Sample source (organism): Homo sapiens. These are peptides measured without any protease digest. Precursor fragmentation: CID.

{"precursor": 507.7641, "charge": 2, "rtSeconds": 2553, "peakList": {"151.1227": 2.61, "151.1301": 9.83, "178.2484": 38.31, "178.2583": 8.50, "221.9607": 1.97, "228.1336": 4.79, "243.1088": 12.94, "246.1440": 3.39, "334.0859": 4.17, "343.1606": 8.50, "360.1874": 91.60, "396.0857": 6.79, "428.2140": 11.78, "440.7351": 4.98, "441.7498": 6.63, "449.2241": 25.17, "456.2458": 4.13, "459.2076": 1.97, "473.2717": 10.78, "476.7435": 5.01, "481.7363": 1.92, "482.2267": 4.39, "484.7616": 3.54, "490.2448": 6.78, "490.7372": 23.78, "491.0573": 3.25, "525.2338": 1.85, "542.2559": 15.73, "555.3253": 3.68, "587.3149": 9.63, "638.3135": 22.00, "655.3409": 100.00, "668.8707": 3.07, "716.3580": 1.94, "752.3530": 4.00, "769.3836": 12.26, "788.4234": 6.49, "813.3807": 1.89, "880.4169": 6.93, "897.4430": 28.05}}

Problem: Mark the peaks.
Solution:
  246.1440 y2
  360.1874 y3
  473.2717 y4
  587.3149 y5
  716.3580 y6
  428.2140 b4
  542.2559 b5
  655.3409 b6
  769.3836 b7
  897.4430 b8
  228.1336 y2-H2O
  343.1606 y3-NH3
  456.2458 y4-NH3
  813.3807 y7-NH3
  525.2338 b5-NH3
  638.3135 b6-NH3
  752.3530 b7-NH3
  880.4169 b8-NH3
  243.1088 internal NQ

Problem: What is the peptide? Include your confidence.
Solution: ALNENINQV, 0.99

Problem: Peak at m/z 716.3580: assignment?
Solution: Ion y6 is the peak at m/z 716.3580: the last 6 residues (ENINQV), charge 1+.

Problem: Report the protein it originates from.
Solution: Pantothenate kinase 2, mitochondrial (PANK2, Q9BZ23), residues 509 to 517.